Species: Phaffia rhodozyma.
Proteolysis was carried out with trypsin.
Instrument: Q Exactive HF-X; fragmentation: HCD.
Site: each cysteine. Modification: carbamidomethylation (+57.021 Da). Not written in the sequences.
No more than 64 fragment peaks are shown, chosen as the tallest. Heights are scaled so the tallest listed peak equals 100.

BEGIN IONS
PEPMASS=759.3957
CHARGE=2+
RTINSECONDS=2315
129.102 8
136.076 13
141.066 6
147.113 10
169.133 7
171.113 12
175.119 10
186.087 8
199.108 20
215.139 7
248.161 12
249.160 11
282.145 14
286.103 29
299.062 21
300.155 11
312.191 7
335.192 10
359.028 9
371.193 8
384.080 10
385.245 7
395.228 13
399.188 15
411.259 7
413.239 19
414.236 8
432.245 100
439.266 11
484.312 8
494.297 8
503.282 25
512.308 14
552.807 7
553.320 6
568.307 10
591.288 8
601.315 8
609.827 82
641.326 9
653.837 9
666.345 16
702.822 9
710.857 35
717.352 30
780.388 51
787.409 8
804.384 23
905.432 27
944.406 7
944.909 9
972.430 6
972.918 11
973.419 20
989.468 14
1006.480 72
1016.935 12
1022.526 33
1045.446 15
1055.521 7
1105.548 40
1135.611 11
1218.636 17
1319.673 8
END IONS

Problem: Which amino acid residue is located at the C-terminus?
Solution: Arginine, written R.

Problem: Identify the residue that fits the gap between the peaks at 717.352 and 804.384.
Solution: The residue mass of serine (S) is 87.032, which matches the gap of 87.032.

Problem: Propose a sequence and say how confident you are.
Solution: TPTLVTTSPSSSPSR (confident)

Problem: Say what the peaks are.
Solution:
171.113	a2
175.119	y1
199.108	b2
215.139	int TL
282.145	b3-H2O
300.155	b3
312.191	int PTL
385.245	a4
395.228	b4-H2O
411.259	int PTLV
413.239	b4
484.312	a5
494.297	b5-H2O
512.308	b5
717.352	y7
804.384	y8
905.432	y9
1006.480	y10
1105.548	y11
1218.636	y12
1319.673	y13

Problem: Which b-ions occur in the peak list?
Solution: b2, b3, b4 and b5.

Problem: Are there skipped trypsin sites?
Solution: It has none.

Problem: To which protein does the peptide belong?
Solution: Predicted membrane protein (A0A0F7SG28), residues 206 to 220.